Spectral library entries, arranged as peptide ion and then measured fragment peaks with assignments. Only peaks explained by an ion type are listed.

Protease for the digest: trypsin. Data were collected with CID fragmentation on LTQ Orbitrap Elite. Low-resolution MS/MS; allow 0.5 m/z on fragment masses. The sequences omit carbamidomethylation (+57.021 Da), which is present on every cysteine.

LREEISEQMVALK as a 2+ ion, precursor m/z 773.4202
mass 260.2, I 169, ion y2
mass 331.2, I 286, ion y3
mass 528.3, I 439, ion b4
mass 559.0, I 510, ion b9++
mass 561.4, I 122, ion y5
mass 641.4, I 222, ion b5
mass 689.4, I 208, ion y6
mass 728.4, I 180, ion b6
mass 857.4, I 368, ion b7
mass 905.6, I 135, ion y8
mass 985.5, I 490, ion b8
mass 1018.5, I 204, ion y9
mass 1116.6, I 446, ion b9
mass 1187.6, I 278, ion a10
mass 1215.7, I 650, ion b10
mass 1258.7, I 213, ion y11-H2O or a11
mass 1276.7, I 158, ion y11
mass 1277.7, I 108, ion y11 M+1
mass 1286.7, I 999, ion b11
mass 1371.8, I 139, ion a12
mass 1399.8, I 509, ion b12
Match confidence: 0.99

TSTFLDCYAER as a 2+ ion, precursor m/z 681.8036
mass 272.2, I 55, ion b3-H2O
mass 304.2, I 100, ion y2
mass 375.2, I 69, ion y3
mass 419.2, I 89, ion b4-H2O
mass 437.3, I 39, ion b4
mass 463.8, I 48, ion y7++
mass 522.4, I 48, ion a5
mass 532.4, I 137, ion b5-H2O
mass 537.4, I 72, ion y8++
mass 538.4, I 140, ion y4
mass 539.4, I 40, ion y4 M+1
mass 550.4, I 91, ion b5
mass 578.9, I 972, ion y9-H2O++
mass 587.9, I 368, ion y9++
mass 698.4, I 325, ion y5
mass 699.4, I 61, ion y5 M+1
mass 813.4, I 999, ion y6
mass 814.4, I 249, ion y6 M+1
mass 825.3, I 34, ion b7
mass 926.4, I 536, ion y7
mass 927.5, I 194, ion y7 M+1
mass 1073.5, I 229, ion y8
mass 1074.6, I 145, ion y8 M+1
mass 1174.6, I 87, ion y9
mass 1175.6, I 56, ion y9 M+1
mass 1188.6, I 35, ion b10
Match confidence: 0.99